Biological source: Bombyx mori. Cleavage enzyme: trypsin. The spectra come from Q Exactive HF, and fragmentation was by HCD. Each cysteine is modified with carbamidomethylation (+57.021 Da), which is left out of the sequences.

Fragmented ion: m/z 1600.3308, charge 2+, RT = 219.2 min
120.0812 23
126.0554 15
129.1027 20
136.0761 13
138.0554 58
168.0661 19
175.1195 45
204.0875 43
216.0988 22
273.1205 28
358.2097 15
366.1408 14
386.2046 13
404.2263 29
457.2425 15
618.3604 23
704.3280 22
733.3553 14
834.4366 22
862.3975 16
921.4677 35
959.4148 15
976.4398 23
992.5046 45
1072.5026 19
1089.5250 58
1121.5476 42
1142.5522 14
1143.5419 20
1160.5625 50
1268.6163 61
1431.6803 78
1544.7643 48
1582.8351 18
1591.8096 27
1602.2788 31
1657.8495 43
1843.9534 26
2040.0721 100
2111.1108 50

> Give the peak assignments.
120.0812 [Imm-F], 136.0761 [Imm-Y], 175.1195 [y1], 216.0988 [b2], 273.1205 [b3], 358.2097 [a4], 386.2046 [b4], 404.2263 [y3], 457.2425 [b5], 618.3604 [y5], 733.3553 [b7], 834.4366 [y7], 862.3975 [b8], 921.4677 [y8], 959.4148 [b9-17], 976.4398 [b9], 992.5046 [y9], 1072.5026 [b10-17], 1089.5250 [b10], 1121.5476 [y10], 1142.5522 [b11-18], 1143.5419 [b11-17], 1160.5625 [b11], 1268.6163 [y11], 1431.6803 [y12], 1544.7643 [y13], 1591.8096 [p-17^2], 1657.8495 [y14], 1843.9534 [y16], 2040.0721 [y18], 2111.1108 [y19]

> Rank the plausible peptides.
  SQGIAFEENIAPVSVIIYFEASSETLTQR [99%]